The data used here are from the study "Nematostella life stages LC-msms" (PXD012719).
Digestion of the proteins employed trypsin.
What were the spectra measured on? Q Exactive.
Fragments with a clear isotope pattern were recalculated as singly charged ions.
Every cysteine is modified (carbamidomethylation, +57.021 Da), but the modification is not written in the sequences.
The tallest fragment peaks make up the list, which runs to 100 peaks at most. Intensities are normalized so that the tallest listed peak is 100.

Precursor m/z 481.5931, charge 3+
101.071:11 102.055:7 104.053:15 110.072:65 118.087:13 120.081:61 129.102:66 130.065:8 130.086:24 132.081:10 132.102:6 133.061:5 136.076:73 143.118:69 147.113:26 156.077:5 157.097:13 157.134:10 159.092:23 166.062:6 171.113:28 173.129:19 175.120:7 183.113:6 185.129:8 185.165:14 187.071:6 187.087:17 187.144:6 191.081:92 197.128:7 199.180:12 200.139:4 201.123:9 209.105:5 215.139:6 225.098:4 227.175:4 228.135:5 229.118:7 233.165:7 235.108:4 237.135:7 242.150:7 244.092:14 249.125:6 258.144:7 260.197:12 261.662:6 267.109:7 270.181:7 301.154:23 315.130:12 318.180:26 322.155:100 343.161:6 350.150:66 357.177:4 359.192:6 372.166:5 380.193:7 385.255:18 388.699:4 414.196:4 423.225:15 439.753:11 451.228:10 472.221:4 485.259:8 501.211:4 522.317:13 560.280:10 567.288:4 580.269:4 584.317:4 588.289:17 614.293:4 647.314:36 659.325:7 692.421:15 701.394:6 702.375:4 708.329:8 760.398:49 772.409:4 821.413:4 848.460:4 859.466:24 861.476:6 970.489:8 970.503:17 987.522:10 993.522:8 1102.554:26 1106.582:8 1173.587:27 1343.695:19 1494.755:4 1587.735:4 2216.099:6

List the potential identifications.
VGLADQVISHFEK (firm)

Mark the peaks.
101.07	imm. Q
102.06	imm. E
110.07	imm. H
120.08	imm. F
129.10	a2
130.09	y1-17
147.11	y1
157.10	b2
242.15	internal-GLA
258.14	y2-18
270.18	b3
315.13	internal-ADQ
343.16	internal-DQV
357.18	internal-GLAD
372.17	internal-SHF
414.20	internal-ADQV
423.23	y3
485.26	y8-18^2
501.21	internal-SHFE
560.28	y4
584.32	b11^2
647.31	y5
760.40	y6
859.47	y7
970.50	y8-17
987.52	y8
1102.55	y9
1173.59	y10
1343.70	y12

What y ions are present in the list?
y1, y3, y4, y5, y6, y7, y8, y9, y10 and y12.

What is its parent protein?
Dehydrogenase/reductase SDR family member 7 (NEMVEDRAFT_v1g130181, A7SSS1), residues 77 to 89.

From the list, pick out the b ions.
b2, b3 and b11.

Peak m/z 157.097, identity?
mz=157.097; ion=b2; description=the first 2 residues (VG), charge 1+